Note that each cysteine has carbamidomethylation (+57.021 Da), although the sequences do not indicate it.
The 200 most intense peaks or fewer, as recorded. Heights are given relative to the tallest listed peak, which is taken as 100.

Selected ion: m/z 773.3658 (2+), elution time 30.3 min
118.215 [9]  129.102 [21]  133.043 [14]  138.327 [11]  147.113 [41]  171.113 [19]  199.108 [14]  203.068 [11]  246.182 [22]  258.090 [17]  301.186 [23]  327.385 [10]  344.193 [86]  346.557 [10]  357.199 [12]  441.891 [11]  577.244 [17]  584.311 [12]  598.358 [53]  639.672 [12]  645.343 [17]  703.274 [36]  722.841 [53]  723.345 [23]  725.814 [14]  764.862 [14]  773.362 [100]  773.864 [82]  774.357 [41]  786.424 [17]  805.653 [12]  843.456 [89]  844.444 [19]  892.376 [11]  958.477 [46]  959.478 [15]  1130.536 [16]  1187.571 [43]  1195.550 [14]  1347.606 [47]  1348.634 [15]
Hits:
- TPCGTAN(deam)GPVNTEVK (99%)
Elemental formula: C63H104N18O25S
Theoretical neutral mass: 1544.7141 Da
Explained intensity: 62%
Taxon: Homo sapiens
Identified fragments: y1-H2O at 129.102 | C(cam) immonium at 133.043 | y1 at 147.113 | a2 at 171.113 | b2 at 199.108 | y2 at 246.182 | int PC at 258.090 | b7 at 703.274 | y14(2+) at 722.841 | y14(2+)+i at 723.345 | precursor-NH3(2+) at 764.862 | precursor(2+) at 773.362 | precursor(2+)+i at 773.864 | y7 at 786.424 | y8 at 843.456 | y9 at 958.477 | y9+i at 959.478 | y12 at 1187.571 | y13 at 1347.606

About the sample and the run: Sample source (organism): Homo sapiens. Experimental condition: strain: U2OS; treatment: untreated; time: 0 h; extract: His10-SUMO-2 conjugate purification (denaturing). Proteins were subjected to digestion with trypsin. Fragmentation by HCD.